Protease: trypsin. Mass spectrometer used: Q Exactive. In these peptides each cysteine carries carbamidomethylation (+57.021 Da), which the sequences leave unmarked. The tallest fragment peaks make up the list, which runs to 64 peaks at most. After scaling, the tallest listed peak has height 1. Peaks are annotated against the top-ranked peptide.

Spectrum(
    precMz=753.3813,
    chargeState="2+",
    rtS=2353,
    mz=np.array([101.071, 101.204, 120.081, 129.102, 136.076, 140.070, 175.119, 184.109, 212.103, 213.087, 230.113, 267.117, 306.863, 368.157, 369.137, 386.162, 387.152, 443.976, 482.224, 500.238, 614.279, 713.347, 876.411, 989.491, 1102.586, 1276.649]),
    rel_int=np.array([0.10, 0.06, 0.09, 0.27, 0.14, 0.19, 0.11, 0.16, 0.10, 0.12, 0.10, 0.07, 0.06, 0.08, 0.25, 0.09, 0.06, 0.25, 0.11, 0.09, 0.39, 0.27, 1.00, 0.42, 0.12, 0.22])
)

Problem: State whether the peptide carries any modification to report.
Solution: No, there is none to report.

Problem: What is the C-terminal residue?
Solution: It is arginine (R).

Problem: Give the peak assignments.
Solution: 175.119 y1; 614.279 y5; 713.347 y6; 876.411 y7; 989.491 y8; 1102.586 y9; 1276.649 y11; 230.113 b2; 212.103 b2-H2O; 213.087 b2-NH3; 386.162 b4-H2O; 387.152 b4-NH3; 500.238 b5-NH3; 101.071 a1; 136.076 Imm-Y

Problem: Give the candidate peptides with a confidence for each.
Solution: QTSSLLYVGHNMR
Reliability: 99%
Also possible: none in contention

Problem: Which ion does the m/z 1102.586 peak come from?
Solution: The signal at m/z 1102.586 is annotated y9: the last 9 residues (LLYVGHNMR), charge 1+.

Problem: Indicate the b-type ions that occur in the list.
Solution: b2.

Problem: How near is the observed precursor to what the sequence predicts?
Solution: Against the calculated m/z of 753.3801, the error is +1.6 ppm.